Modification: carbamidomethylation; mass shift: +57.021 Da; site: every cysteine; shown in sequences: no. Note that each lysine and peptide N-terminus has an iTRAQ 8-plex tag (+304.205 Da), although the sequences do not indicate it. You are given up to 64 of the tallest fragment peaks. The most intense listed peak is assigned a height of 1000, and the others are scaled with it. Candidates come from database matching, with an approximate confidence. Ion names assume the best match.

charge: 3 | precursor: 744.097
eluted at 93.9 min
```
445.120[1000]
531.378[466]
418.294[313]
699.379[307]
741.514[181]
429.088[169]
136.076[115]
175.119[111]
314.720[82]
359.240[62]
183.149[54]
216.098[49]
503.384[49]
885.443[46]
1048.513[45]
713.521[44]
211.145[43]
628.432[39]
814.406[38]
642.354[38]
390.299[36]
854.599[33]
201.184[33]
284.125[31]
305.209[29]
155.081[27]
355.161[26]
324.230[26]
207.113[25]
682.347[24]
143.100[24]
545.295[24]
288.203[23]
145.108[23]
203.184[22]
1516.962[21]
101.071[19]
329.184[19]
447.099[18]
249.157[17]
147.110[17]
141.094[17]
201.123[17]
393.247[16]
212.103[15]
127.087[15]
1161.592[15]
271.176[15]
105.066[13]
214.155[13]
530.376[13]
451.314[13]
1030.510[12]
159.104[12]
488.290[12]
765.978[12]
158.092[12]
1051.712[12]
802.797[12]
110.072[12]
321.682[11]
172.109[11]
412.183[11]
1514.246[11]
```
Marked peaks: 175.119 y1 +R; 288.203 y2 +L; 359.240 y3 +A; 488.290 y4 +E; 545.295 y5 +G; 642.354 y6 +P; 321.682 y6²⁺; 699.379 y7 +G; 814.406 y8 +D; 885.443 y9 +A; 1048.513 y10 +Y; 1161.592 y11 +I; 418.294 b1 +L; 531.378 b2 +L; 628.432 b3 +P; 741.514 b4 +I; 854.599 b5 +L; 158.092 y1-NH3; 271.176 y2-NH3; 682.347 y7-NH3; 1030.510 y10-H2O; 390.299 a1; 503.384 a2; 713.521 a4; 127.087 internal GP-CO; 155.081 internal GP; 183.149 internal LP-CO; 201.123 internal LS; 211.145 internal LP; 212.103 internal GPG; 216.098 internal SQ; 284.125 internal PGE; 324.230 internal LPI; 329.184 internal LSQ; 355.161 internal PGEA; 101.071 imm Q; 136.076 imm Y; 305.209 cleaved tag
Candidates, best first:
- LLPILSQIYADGPGEALR | 99%
Mods: only the fixed ones
Molecular formula: C95[13C]7H168N25[15N]O29
Cleavages seen: 16 of 17
Neutral mass: 2229.269 Da

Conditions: The sample was sourced from Rattus rattus. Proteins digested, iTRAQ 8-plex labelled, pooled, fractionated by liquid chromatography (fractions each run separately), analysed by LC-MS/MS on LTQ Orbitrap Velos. Sample details: material: INS-1E insulinoma cells; strain: INS-1E. The protein sample was treated with trypsin for digestion. Instrument and fragmentation method: LTQ Orbitrap Velos, HCD.